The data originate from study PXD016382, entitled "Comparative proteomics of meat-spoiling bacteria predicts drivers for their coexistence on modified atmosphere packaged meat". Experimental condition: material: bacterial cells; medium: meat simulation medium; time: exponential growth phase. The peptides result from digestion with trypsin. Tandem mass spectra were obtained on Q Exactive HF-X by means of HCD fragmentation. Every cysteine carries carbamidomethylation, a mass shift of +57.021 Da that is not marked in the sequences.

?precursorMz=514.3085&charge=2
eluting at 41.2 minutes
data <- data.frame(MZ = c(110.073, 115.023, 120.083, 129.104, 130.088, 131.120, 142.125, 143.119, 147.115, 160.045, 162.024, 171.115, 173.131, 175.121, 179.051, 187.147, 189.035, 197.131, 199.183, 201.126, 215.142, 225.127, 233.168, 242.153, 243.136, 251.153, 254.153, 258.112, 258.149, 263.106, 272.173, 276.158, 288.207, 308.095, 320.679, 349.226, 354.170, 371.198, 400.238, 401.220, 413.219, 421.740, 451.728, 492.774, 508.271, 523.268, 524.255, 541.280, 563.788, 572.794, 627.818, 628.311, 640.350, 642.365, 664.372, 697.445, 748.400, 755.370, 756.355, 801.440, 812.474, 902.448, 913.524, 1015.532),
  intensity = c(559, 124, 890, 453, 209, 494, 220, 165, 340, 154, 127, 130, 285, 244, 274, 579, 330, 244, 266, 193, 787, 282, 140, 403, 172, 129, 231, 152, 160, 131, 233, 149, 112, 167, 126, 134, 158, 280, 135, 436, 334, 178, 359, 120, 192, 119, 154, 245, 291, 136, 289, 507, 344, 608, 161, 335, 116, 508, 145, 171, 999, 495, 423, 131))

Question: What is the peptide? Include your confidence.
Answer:
- LLHAIFGEK 0.85
- ITGIELQPR picked at isotope +1 0.10
Different peptides fit this precursor.

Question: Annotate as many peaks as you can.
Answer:
110.073 immonium H
120.083 immonium F
129.104 y1-H2O
130.088 y1-NH3
147.115 y1
199.183 a2
258.149 y2-H2O
276.158 y2
401.220 y7^2
664.372 y6
801.440 y7